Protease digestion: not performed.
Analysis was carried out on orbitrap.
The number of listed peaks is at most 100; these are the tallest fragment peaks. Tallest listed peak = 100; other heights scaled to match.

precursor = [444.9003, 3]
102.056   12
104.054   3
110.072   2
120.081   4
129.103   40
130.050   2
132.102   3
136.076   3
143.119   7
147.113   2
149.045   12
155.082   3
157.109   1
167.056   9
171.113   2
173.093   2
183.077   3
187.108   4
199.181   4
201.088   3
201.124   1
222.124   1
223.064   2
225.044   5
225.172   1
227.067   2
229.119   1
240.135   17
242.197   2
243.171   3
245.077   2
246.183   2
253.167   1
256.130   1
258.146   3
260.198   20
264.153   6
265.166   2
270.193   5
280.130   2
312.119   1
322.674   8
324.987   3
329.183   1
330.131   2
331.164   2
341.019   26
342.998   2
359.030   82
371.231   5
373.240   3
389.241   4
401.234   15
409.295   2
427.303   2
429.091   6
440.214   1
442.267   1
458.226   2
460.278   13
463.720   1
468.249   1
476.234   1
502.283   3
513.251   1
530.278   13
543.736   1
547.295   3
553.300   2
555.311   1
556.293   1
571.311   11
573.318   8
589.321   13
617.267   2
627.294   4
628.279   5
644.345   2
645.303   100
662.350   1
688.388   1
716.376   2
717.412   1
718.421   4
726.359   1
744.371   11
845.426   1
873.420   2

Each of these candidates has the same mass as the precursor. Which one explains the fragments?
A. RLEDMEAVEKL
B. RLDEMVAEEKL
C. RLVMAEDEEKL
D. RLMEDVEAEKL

It is D, RLMEDVEAEKL.

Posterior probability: 0.99
Ion assignments: 132.10 = y1 | 260.20 = y2 | 389.24 = y3 | 460.28 = y4 | 589.32 = y5 | 688.39 = y6 | 270.19 = b2 | 401.23 = b3 | 201.12 = b3(2+) | 530.28 = b4 | 645.30 = b5 | 744.37 = b6 | 873.42 = b7 | 243.17 = y2-NH3 | 371.23 = y3-H2O | 442.27 = y4-H2O | 571.31 = y5-H2O | 253.17 = b2-NH3 | 513.25 = b4-NH3 | 627.29 = b5-H2O | 628.28 = b5-NH3 | 726.36 = b6-H2O | 242.20 = a2 | 373.24 = a3 | 502.28 = a4 | 716.38 = a6 | 845.43 = a7 | 173.09 = int. EA-CO | 183.08 = int. EA-H2O | 201.09 = int. EA | 227.07 = int. ED-H2O | 229.12 = int. VE | 240.14 = int. EK-H2O | 245.08 = int. ED | 258.15 = int. EK | 312.12 = int. EAE-H2O | 329.18 = int. AEK | 330.13 = int. EAE | 458.23 = int. EAEK | 102.06 = E immonium | 104.05 = M immonium